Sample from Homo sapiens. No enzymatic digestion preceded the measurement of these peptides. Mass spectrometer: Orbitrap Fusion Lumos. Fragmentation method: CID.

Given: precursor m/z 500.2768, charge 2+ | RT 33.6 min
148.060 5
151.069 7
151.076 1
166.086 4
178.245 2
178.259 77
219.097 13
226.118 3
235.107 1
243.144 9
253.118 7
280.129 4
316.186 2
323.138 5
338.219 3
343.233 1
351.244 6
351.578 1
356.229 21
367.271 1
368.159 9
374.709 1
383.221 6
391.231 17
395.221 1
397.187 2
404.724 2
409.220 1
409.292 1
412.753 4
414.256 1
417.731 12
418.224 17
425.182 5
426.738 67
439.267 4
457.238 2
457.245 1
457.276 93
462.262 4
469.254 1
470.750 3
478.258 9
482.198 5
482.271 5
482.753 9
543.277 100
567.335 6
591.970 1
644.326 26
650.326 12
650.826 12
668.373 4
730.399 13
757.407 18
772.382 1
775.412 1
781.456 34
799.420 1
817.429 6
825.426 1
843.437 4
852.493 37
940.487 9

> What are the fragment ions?
y1: 148.060
y2: 219.097
y5: 543.277
y6: 644.326
y7: 757.407
b2: 243.144
b3: 356.229
b4: 457.276
b6: 668.373
b7: 781.456
b7++: 391.231
b8: 852.493
b2-NH3: 226.118
b3-H2O: 338.219
b4-H2O: 439.267
int. KIT: 343.233

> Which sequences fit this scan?
NKITPNLAE [0.99]

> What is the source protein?
Alpha-1-antitrypsin (SERPINA1, P01009), residues 48 to 56.